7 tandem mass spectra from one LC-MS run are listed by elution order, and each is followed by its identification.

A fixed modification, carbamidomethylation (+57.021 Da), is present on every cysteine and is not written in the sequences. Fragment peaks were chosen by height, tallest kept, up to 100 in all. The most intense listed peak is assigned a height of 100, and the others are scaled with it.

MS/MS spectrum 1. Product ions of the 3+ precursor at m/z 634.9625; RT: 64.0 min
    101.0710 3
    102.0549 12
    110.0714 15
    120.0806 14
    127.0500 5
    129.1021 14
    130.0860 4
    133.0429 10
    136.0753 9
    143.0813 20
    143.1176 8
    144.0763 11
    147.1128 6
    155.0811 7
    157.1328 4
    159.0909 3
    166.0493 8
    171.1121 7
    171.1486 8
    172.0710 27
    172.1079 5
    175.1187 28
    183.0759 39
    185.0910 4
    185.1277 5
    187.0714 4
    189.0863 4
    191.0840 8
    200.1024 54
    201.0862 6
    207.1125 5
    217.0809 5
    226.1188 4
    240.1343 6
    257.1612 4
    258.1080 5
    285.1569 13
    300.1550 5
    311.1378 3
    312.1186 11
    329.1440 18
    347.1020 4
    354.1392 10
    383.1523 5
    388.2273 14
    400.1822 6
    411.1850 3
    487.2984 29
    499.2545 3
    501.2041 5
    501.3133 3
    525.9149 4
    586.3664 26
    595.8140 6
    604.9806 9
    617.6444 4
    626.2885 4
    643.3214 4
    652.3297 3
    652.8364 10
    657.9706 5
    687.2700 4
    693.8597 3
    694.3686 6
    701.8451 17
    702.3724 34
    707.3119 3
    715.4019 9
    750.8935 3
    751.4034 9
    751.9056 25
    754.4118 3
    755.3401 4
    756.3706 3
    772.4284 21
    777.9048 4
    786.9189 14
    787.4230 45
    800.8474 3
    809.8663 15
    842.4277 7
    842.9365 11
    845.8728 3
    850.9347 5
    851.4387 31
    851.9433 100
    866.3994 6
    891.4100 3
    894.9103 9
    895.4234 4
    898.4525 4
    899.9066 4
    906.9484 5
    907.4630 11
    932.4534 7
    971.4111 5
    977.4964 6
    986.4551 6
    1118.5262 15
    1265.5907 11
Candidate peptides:
- NGLSEHFGECGEVVNVR | 0.99
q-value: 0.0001
Labelled peaks: 102.05 (imm E), 110.07 (imm H), 120.08 (imm F), 133.04 (imm C(cam)), 144.08 (a2), 172.07 (b2), 175.12 (y1), 257.16 (a3), 285.16 (b3), 311.14 (b6-NH3^2), 347.10 (GEC internal), 354.14 (SEH internal), 388.23 (y3), 487.30 (y4), 501.20 (SEHF internal), 586.37 (y5), 715.40 (y6), 754.41 (y7-H2O), 772.43 (y7), 800.85 (y14-H2O^2), 809.87 (y14^2), 866.40 (y15^2), 894.91 (y16^2), 932.45 (y8), 971.41 (b9), 1118.53 (y10), 1265.59 (y11)

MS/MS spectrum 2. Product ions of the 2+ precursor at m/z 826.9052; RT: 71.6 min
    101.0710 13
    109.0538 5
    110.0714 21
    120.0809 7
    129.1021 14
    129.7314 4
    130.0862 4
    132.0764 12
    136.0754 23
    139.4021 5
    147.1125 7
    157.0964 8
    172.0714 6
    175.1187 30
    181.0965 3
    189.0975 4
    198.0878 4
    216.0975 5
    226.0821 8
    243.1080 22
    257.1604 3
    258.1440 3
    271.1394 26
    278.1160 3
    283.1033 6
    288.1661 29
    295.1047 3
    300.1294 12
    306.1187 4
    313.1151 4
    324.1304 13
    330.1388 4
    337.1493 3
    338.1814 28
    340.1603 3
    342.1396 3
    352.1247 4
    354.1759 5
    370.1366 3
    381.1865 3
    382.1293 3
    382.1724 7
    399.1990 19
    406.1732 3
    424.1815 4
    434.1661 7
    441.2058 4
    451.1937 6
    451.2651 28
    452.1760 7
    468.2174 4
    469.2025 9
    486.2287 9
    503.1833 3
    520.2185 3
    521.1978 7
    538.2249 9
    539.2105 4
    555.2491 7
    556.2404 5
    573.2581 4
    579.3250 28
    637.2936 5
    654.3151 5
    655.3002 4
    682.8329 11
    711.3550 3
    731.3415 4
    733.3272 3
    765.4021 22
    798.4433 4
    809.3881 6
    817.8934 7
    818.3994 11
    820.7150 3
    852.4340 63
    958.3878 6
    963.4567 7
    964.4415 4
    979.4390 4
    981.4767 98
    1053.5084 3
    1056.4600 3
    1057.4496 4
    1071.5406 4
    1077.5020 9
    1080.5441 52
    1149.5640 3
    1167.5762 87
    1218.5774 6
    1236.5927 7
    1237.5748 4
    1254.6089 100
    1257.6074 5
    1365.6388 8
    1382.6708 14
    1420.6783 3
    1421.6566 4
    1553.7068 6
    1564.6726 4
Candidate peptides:
- VGNQSSVESWQLYR | 0.99
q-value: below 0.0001
Labelled peaks: 101.07 (imm Q), 129.10 (a2), 136.08 (imm Y), 157.10 (b2), 172.07 (GN internal), 175.12 (y1), 198.09 (QS-H2O internal), 216.10 (QS internal), 243.11 (NQ internal), 271.14 (b3), 300.13 (GNQ internal), 330.14 (NQS internal), 338.18 (y2), 381.19 (b4-H2O), 382.17 (b4-NH3), 399.20 (b4), 451.27 (y3), 468.22 (b5-H2O), 469.20 (b5-NH3), 486.23 (b5), 555.25 (b6-H2O), 556.24 (b6-NH3), 573.26 (b6), 579.33 (y4), 654.32 (b7-H2O), 655.30 (b7-NH3), 682.83 (y11-H2O^2), 765.40 (y5), 817.89 (precursor-H2O^2), 818.40 (precursor-H2O^2 M+1), 852.43 (y6), 963.46 (y7-H2O), 964.44 (y7-NH3), 981.48 (y7), 1057.45 (b10-NH3), 1080.54 (y8), 1149.56 (y9-H2O), 1167.58 (y9), 1236.59 (y10-H2O), 1237.57 (y10-NH3), 1254.61 (y10), 1365.64 (y11-NH3), 1382.67 (y11)

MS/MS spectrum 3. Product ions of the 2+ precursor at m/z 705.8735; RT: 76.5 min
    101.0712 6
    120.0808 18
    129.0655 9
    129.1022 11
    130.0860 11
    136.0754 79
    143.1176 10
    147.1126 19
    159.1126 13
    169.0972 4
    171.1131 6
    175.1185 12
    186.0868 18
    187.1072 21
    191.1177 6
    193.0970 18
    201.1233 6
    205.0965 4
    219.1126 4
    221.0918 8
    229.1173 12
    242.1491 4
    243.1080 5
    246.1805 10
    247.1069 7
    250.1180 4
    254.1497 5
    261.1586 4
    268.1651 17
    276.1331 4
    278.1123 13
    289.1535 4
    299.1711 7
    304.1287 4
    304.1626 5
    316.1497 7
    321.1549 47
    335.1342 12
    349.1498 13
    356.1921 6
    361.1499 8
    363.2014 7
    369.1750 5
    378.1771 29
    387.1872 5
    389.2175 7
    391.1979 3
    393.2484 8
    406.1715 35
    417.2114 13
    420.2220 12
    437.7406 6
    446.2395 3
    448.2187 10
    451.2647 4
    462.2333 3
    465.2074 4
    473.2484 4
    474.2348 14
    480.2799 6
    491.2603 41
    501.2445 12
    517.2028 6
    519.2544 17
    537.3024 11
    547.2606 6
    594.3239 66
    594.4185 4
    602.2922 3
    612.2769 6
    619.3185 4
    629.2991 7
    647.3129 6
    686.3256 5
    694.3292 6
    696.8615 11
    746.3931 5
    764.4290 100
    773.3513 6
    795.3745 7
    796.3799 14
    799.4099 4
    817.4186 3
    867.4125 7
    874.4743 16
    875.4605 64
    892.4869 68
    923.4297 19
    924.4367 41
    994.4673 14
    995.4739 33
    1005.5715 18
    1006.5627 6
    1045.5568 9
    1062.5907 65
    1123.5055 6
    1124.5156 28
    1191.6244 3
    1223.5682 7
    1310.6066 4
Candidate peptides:
- AGGYGIQGIGGSFVK | 0.99
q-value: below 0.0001
Labelled peaks: 101.07 (a2), 120.08 (imm F), 129.07 (b2), 129.10 (y1-H2O), 130.09 (y1-NH3), 136.08 (imm Y), 143.12 (GI-CO internal), 147.11 (y1), 171.11 (GI internal), 186.09 (b3), 193.10 (GY-CO internal), 221.09 (GY internal), 242.15 (IQ internal), 246.18 (y2), 278.11 (GGY internal), 299.17 (GIQ internal), 321.15 (a4), 335.13 (GGYG internal), 349.15 (b4), 356.19 (GIQG internal), 378.18 (a5), 391.20 (GYGI internal), 393.25 (y3), 406.17 (b5), 437.74 (y9-H2O^2), 462.23 (YGIQ internal), 480.28 (y4), 491.26 (a6), 501.24 (b6-H2O), 519.25 (b6), 537.30 (y5), 594.32 (y6), 619.32 (a7), 629.30 (b7-H2O), 647.31 (b7), 686.33 (b8-H2O), 696.86 (precursor-H2O^2), 764.43 (y8), 799.41 (b9-H2O), 817.42 (b9), 874.47 (y9-H2O), 875.46 (y9-NH3), 892.49 (y9), 1005.57 (y10), 1045.56 (y11-NH3), 1062.59 (y11)
Apparently also in the isolation window: VSVEAGATFGWER, 2+, precursor 704.85. Ions: 175.12 (y1), 187.11 (b2), 304.16 (y2), 547.26 (y4), 694.33 (y5), 795.37 (y6), 923.43 (y8), 994.47 (y9)

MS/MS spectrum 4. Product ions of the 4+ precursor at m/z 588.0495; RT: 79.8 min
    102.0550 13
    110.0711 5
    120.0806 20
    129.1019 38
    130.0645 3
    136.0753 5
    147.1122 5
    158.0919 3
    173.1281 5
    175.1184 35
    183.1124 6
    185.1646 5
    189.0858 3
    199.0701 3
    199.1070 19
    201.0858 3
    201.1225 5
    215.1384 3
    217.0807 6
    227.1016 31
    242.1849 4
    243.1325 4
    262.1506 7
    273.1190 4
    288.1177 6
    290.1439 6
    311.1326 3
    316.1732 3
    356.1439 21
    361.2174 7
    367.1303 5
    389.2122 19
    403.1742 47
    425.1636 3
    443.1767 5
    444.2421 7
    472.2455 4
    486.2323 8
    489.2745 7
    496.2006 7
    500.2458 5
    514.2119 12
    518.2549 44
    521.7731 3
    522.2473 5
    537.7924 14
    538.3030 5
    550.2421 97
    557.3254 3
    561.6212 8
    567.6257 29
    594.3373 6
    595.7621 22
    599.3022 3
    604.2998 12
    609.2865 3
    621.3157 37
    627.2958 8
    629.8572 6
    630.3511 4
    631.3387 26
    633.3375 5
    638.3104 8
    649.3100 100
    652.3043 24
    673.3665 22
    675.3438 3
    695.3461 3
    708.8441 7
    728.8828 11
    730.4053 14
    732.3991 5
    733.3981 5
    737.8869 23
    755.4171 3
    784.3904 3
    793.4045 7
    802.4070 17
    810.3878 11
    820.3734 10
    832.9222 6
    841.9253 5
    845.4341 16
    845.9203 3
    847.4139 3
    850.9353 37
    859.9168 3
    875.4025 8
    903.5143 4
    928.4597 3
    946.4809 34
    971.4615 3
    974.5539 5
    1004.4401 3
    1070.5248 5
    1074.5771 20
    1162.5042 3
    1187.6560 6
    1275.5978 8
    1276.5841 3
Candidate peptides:
- RMDFVPEESAIKTDVIEVDR | 0.99
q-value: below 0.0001; Protein: 40S ribosomal protein S17 (AXG93_700s1060, A0A176WPF4)
Labelled peaks: 102.06 (imm E), 120.08 (imm F), 158.09 (y1-NH3), 175.12 (y1), 189.09 (ES-CO internal), 199.07 (ES-H2O internal), 199.11 (PE-CO internal), 215.14 (IE-CO internal), 217.08 (ES internal), 227.10 (PE internal), 242.18 (IK internal), 243.13 (IE internal), 273.12 (y2-NH3), 288.12 (ESA internal), 290.14 (y2), 316.17 (y5^2), 356.14 (PEE internal), 389.21 (y3), 403.17 (b3), 443.18 (PEES internal), 444.24 (KTDV internal), 500.25 (y4-H2O), 514.21 (PEESA internal), 518.25 (y4), 522.25 (a4), 537.79 (y9^2), 550.24 (b4), 567.63 (y15^3), 594.34 (y10^2), 621.32 (a5), 627.30 (PEESAI internal), 629.86 (y11^2), 631.34 (y5), 649.31 (b5), 673.37 (y12^2), 728.88 (y13-H2O^2), 730.41 (y6), 737.89 (y13^2), 793.40 (y14-H2O^2), 802.41 (y14^2), 810.39 (b14^2), 841.93 (y15-H2O^2), 845.43 (y7), 847.41 (a7), 850.94 (y15^2), 859.92 (b15^2), 875.40 (b7), 946.48 (y8), 1004.44 (b8), 1074.58 (y9), 1162.50 (b10), 1187.66 (y10), 1275.60 (b11)

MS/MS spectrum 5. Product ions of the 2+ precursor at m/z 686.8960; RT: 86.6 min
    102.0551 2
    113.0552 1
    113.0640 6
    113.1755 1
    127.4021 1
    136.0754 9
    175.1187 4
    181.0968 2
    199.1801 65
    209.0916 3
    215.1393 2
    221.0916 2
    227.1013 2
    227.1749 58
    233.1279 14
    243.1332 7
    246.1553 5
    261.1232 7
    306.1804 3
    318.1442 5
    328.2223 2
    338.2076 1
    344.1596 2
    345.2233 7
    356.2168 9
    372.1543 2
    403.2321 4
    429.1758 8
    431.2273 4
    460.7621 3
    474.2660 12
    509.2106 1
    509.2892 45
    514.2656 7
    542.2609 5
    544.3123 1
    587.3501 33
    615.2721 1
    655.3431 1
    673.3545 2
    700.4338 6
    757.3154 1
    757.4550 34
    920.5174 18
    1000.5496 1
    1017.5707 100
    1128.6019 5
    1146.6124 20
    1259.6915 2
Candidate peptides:
- LLEPYGILEVAR | 0.99
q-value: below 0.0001
Labelled peaks: 102.06 (imm E), 136.08 (imm Y), 175.12 (y1), 199.18 (a2), 209.09 (EP-H2O internal), 215.14 (LE-CO internal), 221.09 (YG internal), 227.10 (EP internal), 227.17 (b2), 233.13 (PY-CO internal), 243.13 (LE internal), 246.16 (y2), 261.12 (PY internal), 318.14 (PYG internal), 328.22 (a3), 338.21 (b3-H2O), 345.22 (y3), 356.22 (b3), 431.23 (PYGI internal), 460.76 (y8^2), 474.27 (y4), 509.29 (y9^2), 544.31 (PYGIL internal), 587.35 (y5), 655.34 (b6-H2O), 673.35 (b6), 700.43 (y6), 757.46 (y7), 920.52 (y8), 1000.55 (y9-NH3), 1017.57 (y9), 1128.60 (y10-H2O), 1146.61 (y10), 1259.69 (y11)

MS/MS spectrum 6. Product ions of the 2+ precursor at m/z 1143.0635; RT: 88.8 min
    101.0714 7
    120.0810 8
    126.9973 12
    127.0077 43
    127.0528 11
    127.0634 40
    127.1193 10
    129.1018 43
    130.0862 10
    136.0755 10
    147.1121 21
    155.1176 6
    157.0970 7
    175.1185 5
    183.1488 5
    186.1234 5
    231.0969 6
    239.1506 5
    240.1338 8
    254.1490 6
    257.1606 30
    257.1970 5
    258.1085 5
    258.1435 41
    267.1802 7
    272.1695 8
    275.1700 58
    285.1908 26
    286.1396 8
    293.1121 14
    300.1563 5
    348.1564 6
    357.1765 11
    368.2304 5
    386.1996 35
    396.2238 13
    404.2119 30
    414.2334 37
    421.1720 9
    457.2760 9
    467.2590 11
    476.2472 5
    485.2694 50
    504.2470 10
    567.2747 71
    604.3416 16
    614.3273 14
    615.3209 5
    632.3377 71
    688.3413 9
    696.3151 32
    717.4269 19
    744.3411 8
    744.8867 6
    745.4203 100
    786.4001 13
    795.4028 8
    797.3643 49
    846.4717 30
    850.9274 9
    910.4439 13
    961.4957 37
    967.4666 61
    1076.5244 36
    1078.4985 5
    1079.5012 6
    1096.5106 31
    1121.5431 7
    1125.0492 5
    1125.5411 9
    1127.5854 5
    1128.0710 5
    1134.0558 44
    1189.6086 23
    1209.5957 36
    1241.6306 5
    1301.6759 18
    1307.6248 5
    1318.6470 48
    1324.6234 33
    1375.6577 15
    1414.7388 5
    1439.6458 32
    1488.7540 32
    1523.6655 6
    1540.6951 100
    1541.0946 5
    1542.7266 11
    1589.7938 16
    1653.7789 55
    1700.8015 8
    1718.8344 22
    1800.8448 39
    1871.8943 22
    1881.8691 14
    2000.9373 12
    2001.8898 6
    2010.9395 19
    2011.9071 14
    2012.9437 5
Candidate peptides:
- KGVEAFITDDLEGLTEYEQK | 0.99
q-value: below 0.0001
Labelled peaks: 101.07 (imm Q), 120.08 (imm F), 129.10 (y1-H2O), 130.09 (y1-NH3), 136.08 (imm Y), 147.11 (y1), 157.10 (GV internal), 186.12 (b2), 231.10 (TE internal), 257.16 (y2-H2O), 257.20 (a3), 258.11 (EQ internal), 258.14 (y2-NH3), 267.18 (b3-H2O), 275.17 (y2), 285.19 (b3), 286.14 (GVE internal), 293.11 (EY internal), 300.16 (VEA internal), 348.16 (EAF internal), 357.18 (GVEA internal), 386.20 (y3-H2O), 396.22 (b4-H2O), 404.21 (y3), 414.23 (b4), 421.17 (YEQ internal), 457.28 (a5), 467.26 (b5-H2O), 485.27 (b5), 567.27 (y4), 604.34 (a6), 614.33 (b6-H2O), 632.34 (b6), 688.34 (b13^2), 696.32 (y5), 717.43 (a7), 744.89 (b14^2), 745.42 (b7), 786.40 (b15-H2O^2), 795.40 (b15^2), 797.36 (y6), 846.47 (b8), 910.44 (y7), 961.50 (b9), 967.47 (y8), 1076.52 (b10), 1078.50 (y9-H2O), 1079.50 (y9-H2O M+1), 1096.51 (y9), 1134.06 (precursor-H2O^2), 1189.61 (b11), 1209.60 (y10), 1318.65 (b12), 1324.62 (y11), 1375.66 (b13), 1439.65 (y12), 1488.75 (b14), 1523.67 (y13-NH3), 1540.70 (y13), 1589.79 (b15), 1653.78 (y14), 1718.83 (b16), 1800.84 (y15), 1871.89 (y16), 2000.94 (y17), 2010.94 (b18)

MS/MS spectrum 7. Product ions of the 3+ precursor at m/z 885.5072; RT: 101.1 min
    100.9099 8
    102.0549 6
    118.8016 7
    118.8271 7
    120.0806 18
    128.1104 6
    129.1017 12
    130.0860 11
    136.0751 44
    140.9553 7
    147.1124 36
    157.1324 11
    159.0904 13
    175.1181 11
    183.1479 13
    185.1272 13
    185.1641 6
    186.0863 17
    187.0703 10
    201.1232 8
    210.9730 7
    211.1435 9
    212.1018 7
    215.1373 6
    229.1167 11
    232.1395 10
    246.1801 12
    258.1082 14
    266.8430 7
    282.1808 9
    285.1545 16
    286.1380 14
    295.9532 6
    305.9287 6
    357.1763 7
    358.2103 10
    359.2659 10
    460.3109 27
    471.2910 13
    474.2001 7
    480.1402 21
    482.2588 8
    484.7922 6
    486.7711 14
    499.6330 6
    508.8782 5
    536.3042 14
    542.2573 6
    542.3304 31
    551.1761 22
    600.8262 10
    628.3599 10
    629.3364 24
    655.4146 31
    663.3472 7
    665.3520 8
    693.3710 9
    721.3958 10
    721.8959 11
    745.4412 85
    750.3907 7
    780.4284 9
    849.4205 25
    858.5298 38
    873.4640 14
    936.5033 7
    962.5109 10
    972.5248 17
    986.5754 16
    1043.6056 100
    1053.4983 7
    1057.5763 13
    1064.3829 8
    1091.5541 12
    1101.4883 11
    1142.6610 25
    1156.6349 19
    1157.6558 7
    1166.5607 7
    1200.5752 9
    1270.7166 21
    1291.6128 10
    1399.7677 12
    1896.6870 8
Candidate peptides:
- IAPLFISSIDVVEGAVGQIGEVTLVK | 0.99
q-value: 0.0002; Protein: Bet v I/Major latex protein domain-containing protein (AXG93_1847s1200, A0A176VFH7)
Labelled peaks: 102.05 (imm E), 120.08 (imm F), 129.10 (y1-H2O), 130.09 (y1-NH3), 147.11 (y1), 157.13 (a2), 183.15 (PL-CO internal), 185.13 (b2), 186.09 (GQ internal), 187.07 (EG internal), 201.12 (IS internal), 211.14 (PL internal), 215.14 (TL internal), 229.12 (ID internal), 246.18 (y2), 258.11 (EGA internal), 282.18 (b3), 285.15 (VGQ internal), 286.14 (VEG internal), 357.18 (VEGA internal), 358.21 (PLF internal), 359.27 (y3), 460.31 (y4), 471.29 (PLFI internal), 484.79 (y9-H2O^2), 542.33 (b5), 655.41 (b6), 745.44 (y7), 858.53 (y8), 986.58 (y9), 1043.61 (y10), 1057.58 (b10), 1142.66 (y11), 1270.72 (y13), 1399.77 (y14)

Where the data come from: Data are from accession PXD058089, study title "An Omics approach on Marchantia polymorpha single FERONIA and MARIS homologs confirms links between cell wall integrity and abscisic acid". The material is from Marchantia polymorpha. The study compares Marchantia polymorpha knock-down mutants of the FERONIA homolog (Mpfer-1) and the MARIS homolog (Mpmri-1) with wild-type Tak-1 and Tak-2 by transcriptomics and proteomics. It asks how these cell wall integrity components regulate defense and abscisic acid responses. The sample: run type: fraction series; material: thallus with rhizoids; pooled conditions: Tak-1, Tak-2, Mpfer-1, Mpmri-1; extract: strong cation exchange fractionation; fraction: SCX fraction 8. Digestion: trypsin. How were the spectra acquired? On Q Exactive Plus, using HCD.